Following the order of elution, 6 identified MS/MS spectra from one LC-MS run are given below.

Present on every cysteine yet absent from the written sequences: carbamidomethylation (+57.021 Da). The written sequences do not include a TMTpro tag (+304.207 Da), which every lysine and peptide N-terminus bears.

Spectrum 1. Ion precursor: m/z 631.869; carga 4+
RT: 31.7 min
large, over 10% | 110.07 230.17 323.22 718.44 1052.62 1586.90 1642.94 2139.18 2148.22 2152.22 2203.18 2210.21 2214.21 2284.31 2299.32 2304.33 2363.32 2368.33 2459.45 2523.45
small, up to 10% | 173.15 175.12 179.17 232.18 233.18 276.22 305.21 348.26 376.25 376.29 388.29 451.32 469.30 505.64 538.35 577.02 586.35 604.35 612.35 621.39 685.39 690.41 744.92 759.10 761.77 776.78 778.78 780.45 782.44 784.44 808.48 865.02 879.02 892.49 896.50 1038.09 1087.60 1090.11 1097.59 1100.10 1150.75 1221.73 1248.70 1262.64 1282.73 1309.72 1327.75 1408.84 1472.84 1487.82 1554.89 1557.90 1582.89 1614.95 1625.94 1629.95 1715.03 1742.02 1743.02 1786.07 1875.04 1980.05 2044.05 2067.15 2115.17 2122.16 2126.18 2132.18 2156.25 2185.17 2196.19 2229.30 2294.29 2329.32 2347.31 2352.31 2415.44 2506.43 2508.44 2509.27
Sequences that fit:
#1 AKEDSGNKPM[Oxidation]SK	fairly confident
Cleavages seen: 7 of 11; Observed mass: 2523.447 Da
What each peak is:
y4-CH4SO 718.44
b4 1052.62
y1 451.32
y4 782.44
y11-NH3 2132.18
b8 1743.02
tag ion 305.21
y8-CH4SO 1408.84
y2 538.35
a8 1715.03
y8 1472.84
b1 376.25
a1 348.26
y3-CH4SO 621.39
y5-CH4SO 1150.75
y3 685.39
b3++ 469.30

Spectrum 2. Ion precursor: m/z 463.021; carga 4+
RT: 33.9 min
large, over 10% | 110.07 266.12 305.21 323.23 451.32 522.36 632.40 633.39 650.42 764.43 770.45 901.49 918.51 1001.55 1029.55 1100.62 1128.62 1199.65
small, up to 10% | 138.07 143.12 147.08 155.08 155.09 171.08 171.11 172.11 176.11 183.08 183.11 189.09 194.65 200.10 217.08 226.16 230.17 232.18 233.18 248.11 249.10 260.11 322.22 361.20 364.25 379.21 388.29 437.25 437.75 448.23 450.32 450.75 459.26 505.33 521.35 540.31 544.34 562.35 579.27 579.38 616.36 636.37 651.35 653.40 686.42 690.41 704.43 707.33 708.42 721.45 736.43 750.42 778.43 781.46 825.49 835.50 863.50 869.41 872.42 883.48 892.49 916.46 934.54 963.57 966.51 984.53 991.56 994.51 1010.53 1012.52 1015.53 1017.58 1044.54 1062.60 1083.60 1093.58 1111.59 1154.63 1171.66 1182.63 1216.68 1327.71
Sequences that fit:
#1 HQISMQVAQAK	confident
Cleavages seen: 7 of 10; Observed mass: 1848.055 Da
What each peak is:
b6 1029.55
y2 522.36
y1 451.32
immonium H 110.07
b7 1128.62
b5 901.49
y3-NH3 633.39
a7 1100.62
y3 650.42
b8 1199.65
b4 770.45
a6 1001.55
tag ion 305.21
y3-H2O 632.40
int(AQ) 200.10
a8 1171.66
b7-NH3 1111.59
y4 721.45
y1++ 226.16
y4-NH3 704.43
b9 1327.71
b6-NH3 1012.52
b5-H2O 883.48
y7-NH3 1062.60
b8-NH3 1182.63
y7++ 540.31
int(VA) 171.11
int(MQ) 260.11
y2-NH3 505.33
int(VA-CO) 143.12
int(AQ-CO) 172.11

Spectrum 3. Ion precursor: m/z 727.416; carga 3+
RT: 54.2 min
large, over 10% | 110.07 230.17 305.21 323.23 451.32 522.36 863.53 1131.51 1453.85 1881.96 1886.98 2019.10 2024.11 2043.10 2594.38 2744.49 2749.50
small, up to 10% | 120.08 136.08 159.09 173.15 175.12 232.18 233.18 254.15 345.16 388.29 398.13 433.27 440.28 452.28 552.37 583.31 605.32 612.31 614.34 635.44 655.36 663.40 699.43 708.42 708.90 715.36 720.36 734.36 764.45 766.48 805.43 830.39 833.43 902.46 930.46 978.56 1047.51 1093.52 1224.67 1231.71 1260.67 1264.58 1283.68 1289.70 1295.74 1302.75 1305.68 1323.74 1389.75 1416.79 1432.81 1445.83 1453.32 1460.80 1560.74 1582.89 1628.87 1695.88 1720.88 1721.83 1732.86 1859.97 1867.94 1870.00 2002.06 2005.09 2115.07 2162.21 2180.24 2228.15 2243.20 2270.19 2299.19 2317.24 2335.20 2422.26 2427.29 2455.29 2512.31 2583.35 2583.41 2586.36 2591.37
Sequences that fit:
#1 GRPPIATFSANPDTK	fairly confident
Cleavages seen: 5 of 14; Observed mass: 2179.226 Da
What each peak is:
y1 451.32
tag ion 305.21
precursor 2180.24
y4 764.45
immonium F 120.08
b11++ 708.90
b13 1628.87
y2 552.37
b11 1416.79
b9 1231.71
b10 1302.75

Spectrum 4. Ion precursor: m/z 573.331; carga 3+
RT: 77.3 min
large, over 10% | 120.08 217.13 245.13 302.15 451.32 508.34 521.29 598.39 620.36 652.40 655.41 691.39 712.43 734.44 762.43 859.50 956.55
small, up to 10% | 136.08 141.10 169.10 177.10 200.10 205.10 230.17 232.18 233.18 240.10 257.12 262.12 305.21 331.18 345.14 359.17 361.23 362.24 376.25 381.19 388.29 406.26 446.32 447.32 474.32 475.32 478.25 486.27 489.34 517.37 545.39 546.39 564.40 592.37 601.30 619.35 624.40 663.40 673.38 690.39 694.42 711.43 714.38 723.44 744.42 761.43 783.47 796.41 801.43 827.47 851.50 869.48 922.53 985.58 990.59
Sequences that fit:
#1 TDVAAPFGGFK	confident
Cleavages seen: 9 of 10; Observed mass: 1716.971 Da
What each peak is:
b5 762.43
b4 691.39
y4 712.43
b3 620.36
y1 451.32
b2 521.29
int(PF-CO) 217.13
y3 655.41
y6 956.55
immonium F 120.08
y2 598.39
int(PFG) 302.15
int(PF) 245.13
a5 734.44
a4 663.40
tag ion 305.21
int(PFGG) 359.17
b1 406.26
a3 592.37
int(FG-CO) 177.10
int(FGG) 262.12
int(FG) 205.10
int(AP) 169.10
b5-H2O 744.42
int(AP-CO) 141.10
b4-H2O 673.38
y4-H2O 694.42

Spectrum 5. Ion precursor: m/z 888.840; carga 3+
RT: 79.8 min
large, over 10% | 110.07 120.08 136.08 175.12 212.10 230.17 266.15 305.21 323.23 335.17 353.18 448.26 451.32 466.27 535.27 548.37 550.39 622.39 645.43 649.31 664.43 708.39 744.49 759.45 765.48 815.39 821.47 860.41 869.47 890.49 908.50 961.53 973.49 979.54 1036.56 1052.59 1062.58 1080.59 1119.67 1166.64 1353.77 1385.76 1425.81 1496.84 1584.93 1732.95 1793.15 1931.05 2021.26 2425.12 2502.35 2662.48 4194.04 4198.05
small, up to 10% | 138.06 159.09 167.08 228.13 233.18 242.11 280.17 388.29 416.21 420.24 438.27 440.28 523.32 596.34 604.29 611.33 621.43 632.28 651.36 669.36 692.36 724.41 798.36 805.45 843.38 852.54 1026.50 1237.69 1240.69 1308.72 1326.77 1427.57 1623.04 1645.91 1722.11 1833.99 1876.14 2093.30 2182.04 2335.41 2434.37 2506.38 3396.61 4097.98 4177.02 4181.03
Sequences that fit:
#1 GSTTGLSATPPASLPGSLTNVK	confident
Cleavages seen: 11 of 21; Observed mass: 2663.498 Da
What each peak is:
y8 1119.67
b9 1080.59
y13 1584.93
y1 451.32
b6 821.47
b8 979.54
b5 708.39
b7 908.50
y4 765.48
b8-H2O 961.53
b9-H2O 1062.58
tag ion 305.21
b7-H2O 890.49
int(PPASL) 466.27
int(PPAS) 353.18
y3 664.43
int(PPA) 266.15
y2 550.39
a9 1052.59
int(PGS) 242.11
b4 651.36
int(SLTN) 416.21

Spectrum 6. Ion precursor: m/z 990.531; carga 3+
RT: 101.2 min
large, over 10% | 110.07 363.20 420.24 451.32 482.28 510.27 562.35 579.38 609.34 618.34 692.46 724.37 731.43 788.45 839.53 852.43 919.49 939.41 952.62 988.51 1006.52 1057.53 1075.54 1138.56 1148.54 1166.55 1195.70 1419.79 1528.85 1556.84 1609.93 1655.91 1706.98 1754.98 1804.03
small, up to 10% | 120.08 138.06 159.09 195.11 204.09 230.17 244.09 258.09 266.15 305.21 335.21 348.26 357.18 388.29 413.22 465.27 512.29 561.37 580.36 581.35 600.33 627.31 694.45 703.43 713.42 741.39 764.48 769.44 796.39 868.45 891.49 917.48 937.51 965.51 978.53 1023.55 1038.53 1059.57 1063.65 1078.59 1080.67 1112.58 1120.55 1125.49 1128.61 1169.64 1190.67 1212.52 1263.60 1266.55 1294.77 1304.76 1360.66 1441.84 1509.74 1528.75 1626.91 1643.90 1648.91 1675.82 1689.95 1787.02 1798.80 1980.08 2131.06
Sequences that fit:
#1 DPTLGMSCPPPAFVDQLFLQK	confident
Cleavages seen: 18 of 20; Observed mass: 2968.571 Da
What each peak is:
b8 1166.55
b5 788.45
y1 451.32
y4 839.53
y13 1804.03
y12 1706.98
b1 420.24
y2 579.38
y3 692.46
b8-H2O 1148.54
b6 919.49
a8 1138.56
b4 731.43
b7 1006.52
int(PPPA) 363.20
b3 618.34
b7-H2O 988.51
y7 1195.70
y5 952.62
int(PPPAF) 510.27
int(PPPAFV) 609.34
y2-NH3 562.35
y11 1609.93
immonium F 120.08
y6 1080.67
b4-H2O 713.42
int(PPAFVD) 627.31
tag ion 305.21
b9 1263.60
y8 1294.77
b12 1528.75
y6-NH3 1063.65
int(PPAFV) 512.29
b10 1360.66
a4 703.43
a6 891.49
b13 1675.82
int(DQ) 244.09
y9 1441.84
int(PPAF) 413.22
b3-H2O 600.33
b17 2131.06
y2-H2O 561.37
int(PPA) 266.15
int(PP) 195.11
y13-NH3 1787.02
y12-NH3 1689.95
int(DQL) 357.18
int(CP) 258.09
a7 978.53

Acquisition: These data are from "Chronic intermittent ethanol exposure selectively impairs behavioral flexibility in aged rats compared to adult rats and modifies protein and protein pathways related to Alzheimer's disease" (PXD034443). In terms of species, the sample is from Rattus norvegicus. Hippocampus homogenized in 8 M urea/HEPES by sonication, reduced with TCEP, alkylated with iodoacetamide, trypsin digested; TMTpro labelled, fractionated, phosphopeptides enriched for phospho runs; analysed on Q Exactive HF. Sample conditions: material: hippocampus; time: young adult (8 weeks old at start); tmt mix: ethanol gavage and water gavage rats; fraction: 10. Protease for the digest: trypsin. The mass spectrometer used for acquisition was Q Exactive HF.